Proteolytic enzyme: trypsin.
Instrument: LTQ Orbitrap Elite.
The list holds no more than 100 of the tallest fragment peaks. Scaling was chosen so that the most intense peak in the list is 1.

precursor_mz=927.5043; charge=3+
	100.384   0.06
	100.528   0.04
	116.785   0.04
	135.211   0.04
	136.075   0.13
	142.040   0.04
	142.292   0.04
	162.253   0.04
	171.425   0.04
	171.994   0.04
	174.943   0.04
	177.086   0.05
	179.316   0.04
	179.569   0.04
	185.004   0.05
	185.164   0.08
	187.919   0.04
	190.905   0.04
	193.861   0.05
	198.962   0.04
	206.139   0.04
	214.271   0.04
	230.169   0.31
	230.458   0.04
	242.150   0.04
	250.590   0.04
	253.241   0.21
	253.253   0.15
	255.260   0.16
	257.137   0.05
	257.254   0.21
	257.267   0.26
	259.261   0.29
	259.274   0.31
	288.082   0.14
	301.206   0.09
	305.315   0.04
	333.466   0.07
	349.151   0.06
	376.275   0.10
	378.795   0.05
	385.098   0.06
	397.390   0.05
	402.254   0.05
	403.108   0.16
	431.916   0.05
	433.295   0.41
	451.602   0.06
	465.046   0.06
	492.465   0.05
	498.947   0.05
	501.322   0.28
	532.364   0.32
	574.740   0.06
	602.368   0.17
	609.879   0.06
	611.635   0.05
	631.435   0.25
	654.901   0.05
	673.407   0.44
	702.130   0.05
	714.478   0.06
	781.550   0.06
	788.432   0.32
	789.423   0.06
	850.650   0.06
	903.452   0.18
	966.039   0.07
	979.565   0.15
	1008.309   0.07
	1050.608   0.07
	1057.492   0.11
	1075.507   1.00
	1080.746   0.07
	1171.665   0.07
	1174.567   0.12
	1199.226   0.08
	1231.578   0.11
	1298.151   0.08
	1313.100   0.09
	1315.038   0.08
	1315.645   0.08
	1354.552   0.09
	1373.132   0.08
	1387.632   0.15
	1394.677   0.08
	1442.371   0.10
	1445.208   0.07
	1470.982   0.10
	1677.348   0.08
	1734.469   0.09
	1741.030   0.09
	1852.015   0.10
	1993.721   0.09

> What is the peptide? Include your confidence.
[+229.1629]-ATVTADN[+0.9840]GDVGSSIVIAGYQVVGK[+229.1629]
P(correct): 0.98

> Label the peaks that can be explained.
b9+ 1075.507, b5+ 673.407, y2+ 433.295, y3+ 532.364, b6+ 788.432, cleaved tag 230.169, b3+ 501.322, y4+ 631.435, b7+ 903.452, b4+ 602.368, int(DN[+0.9840]GD) 403.108, b13-H2O+ 1387.632, y7+ 979.565, int(DN[+0.9840]G) 288.082, immonium Y 136.075, b10+ 1174.567, b9-H2O+ 1057.492, y1+ 376.275, b1+ 301.206, y8+ 1050.608, int(GYQ) 349.151, b2+ 402.254, int(IAG) 242.150

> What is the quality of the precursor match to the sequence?
Theory gives m/z 927.5076; the error is then -3.5 ppm.

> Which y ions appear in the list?
y1, y2, y3, y4, y7 and y8.

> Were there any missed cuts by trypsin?
None were missed.

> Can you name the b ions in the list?
b1, b2, b3, b4, b5, b6, b7, b9 and b10.